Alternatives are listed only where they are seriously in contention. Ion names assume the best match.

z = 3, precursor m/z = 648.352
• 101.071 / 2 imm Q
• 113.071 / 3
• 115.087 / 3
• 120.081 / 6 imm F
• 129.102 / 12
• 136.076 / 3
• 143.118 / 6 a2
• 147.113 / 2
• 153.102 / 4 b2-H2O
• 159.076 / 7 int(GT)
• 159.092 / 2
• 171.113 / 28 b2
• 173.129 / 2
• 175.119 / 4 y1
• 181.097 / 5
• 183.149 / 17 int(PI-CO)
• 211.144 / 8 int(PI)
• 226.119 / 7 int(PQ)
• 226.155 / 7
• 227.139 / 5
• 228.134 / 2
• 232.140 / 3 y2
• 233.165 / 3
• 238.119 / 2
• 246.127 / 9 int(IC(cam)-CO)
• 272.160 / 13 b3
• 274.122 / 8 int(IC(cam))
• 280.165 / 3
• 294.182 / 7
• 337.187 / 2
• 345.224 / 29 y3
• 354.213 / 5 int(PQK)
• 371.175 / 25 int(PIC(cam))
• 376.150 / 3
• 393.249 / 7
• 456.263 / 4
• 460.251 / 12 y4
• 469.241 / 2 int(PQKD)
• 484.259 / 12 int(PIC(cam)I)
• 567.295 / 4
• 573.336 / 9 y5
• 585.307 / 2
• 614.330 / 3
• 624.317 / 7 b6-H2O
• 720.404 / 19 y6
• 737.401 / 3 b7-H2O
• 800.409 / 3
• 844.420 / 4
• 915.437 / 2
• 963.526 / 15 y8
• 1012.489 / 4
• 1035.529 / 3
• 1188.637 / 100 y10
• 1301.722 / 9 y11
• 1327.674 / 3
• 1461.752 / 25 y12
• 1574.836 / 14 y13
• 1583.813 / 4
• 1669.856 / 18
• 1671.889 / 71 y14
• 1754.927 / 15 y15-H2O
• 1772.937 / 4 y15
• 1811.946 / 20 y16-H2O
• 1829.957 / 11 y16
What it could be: {"IGTPIC(cam)IPQKDFIDIGR": 0.99}
Monoisotopic mass: 1942.0346 Da
Cleavages seen: 14 of 16
Measured neutral mass: 1942.034 Da

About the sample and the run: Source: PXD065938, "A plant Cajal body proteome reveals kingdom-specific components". The sample under study is from Nicotiana benthamiana. The protease used was trypsin. Charge deconvolution was applied to those fragments whose charge was readable.